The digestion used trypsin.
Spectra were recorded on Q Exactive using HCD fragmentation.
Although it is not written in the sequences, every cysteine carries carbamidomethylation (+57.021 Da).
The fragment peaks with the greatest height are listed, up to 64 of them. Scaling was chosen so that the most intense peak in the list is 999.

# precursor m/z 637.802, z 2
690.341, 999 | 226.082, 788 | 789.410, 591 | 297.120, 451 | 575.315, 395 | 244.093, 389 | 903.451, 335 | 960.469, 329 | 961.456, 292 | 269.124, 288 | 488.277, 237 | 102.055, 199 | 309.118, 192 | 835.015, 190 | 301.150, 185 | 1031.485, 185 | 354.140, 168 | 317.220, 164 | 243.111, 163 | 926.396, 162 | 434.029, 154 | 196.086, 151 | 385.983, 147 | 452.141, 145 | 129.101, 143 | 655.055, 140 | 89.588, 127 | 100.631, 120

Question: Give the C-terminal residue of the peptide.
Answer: K (lysine).

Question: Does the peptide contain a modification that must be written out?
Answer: None to report.

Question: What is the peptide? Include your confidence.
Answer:
- ENAGNVDSGNGLK (confidence 99%)

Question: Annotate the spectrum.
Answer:
- 690.341: y7
- 226.082: b2-H2O
- 789.410: y8
- 297.120: b3-H2O
- 575.315: y6
- 244.093: b2
- 903.451: y9
- 960.469: y10
- 488.277: y5
- 102.055: a1
- 354.140: b4-H2O
- 317.220: y3
- 243.111: int(NAG)
- 129.101: y1-H2O

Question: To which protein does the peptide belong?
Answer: glucan endo-1,3-beta-D-glucosidase (Q9FLP4, Arabidopsis thaliana), residues 223 to 235; number of other genes with the same peptide: 6.

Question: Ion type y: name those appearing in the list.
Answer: y3, y5, y6, y7, y8, y9 and y10.

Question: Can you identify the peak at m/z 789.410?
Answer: The peak at m/z 789.410 is y8: the last 8 residues (VDSGNGLK), charge 1+.

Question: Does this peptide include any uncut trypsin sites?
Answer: No, none.